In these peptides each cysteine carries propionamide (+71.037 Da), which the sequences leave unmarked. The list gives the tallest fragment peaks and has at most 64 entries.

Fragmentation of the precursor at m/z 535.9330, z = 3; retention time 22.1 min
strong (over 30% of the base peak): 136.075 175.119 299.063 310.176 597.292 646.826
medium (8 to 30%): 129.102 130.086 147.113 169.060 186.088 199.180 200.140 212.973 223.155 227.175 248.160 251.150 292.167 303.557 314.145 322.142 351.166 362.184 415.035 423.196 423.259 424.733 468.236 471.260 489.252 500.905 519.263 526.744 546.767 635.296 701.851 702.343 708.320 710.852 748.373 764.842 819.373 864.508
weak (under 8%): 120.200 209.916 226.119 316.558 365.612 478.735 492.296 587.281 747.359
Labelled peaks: y1 175.12 | y7(2+) 424.73 | y8(2+) 489.25 | y9(2+) 546.77 | y10(2+) 597.29 | y11(2+) 646.83 | y12(2+) 710.85 | b2 186.09 | b3 314.15 | y4-18(2+) 251.15 | y12-18(2+) 701.85 | y12-17(2+) 702.34 | b2-17 169.06
Candidate sequences:
1) ANQVTDESLESTRR	0.99
Modified residues: none
Monoisotopic mass: 1604.7754 Da
Error: +1.1 ppm
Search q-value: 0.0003
Protein match: Synaptosomal-associated protein (SNAP23, A0ABZ3NNG4)
Order taken from the database: A1-N2, S8-R13

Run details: The sample comes from Bos taurus. Conditions of this sample: strain: German Holstein; material: kidney cortex and medulla; medium: total mixed ration, 15% crude protein. Proteolysis: trypsin. Instrument of acquisition: Q Exactive HF.